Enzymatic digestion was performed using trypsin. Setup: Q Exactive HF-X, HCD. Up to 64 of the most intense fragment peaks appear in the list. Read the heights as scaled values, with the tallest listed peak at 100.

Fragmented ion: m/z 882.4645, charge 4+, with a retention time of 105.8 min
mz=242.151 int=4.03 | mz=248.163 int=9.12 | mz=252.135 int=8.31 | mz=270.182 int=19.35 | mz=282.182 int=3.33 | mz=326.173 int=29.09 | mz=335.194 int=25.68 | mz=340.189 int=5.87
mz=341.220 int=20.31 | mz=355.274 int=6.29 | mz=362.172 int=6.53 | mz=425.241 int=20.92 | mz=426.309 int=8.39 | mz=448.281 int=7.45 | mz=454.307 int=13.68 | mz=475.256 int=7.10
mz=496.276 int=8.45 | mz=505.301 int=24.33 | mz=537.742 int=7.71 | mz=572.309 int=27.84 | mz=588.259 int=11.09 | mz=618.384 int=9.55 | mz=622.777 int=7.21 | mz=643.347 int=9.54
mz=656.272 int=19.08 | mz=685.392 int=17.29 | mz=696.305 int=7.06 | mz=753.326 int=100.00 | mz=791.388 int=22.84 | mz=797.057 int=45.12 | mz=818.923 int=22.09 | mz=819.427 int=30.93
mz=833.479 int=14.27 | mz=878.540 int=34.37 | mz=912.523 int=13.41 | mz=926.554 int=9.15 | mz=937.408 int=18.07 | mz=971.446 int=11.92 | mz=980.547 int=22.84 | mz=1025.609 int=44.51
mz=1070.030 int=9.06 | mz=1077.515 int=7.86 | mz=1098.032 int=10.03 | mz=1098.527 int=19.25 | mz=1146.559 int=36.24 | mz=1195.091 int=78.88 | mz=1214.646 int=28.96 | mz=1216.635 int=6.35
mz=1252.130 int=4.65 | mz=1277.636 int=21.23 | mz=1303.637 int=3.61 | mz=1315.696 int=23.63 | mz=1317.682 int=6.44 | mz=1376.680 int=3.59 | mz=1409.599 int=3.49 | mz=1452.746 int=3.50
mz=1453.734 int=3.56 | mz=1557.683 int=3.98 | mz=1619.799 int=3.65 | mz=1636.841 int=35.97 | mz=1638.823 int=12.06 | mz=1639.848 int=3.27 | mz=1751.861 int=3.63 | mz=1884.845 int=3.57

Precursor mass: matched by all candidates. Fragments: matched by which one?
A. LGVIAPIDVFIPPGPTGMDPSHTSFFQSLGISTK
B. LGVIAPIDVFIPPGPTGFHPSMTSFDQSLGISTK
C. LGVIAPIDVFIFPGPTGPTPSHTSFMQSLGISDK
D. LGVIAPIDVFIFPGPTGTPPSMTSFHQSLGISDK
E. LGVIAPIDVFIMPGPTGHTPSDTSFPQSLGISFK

LGVIAPIDVFIPPGPTGMDPSHTSFFQSLGISTK, labeled A.

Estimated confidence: firm, 98%
Peak labels:
mz,ion
248.163,y2+
335.194,y3+
448.281,y4+
505.301,y5+
618.384,y6+
833.479,y8+
980.547,y9+
1214.646,y11+
1315.696,y12+
1452.746,y13+
1636.841,y15+
818.923,y15++
1751.861,y16+
1098.032,y21++
1146.559,y22++
1195.091,y23++
797.057,y23+++
270.182,b3+
454.307,b5+
878.540,b9+
1025.609,b10+
1619.799,y15-NH3+
426.309,a5+
252.135,PPG internal
282.182,IAP internal
326.173,PID internal
341.220,GVIA internal
362.172,DVF internal
425.241,PIDV internal
475.256,IDVF internal
572.309,PIDVF internal
685.392,PIDVFI internal
819.427,y15++ isotope
1098.527,y21++ isotope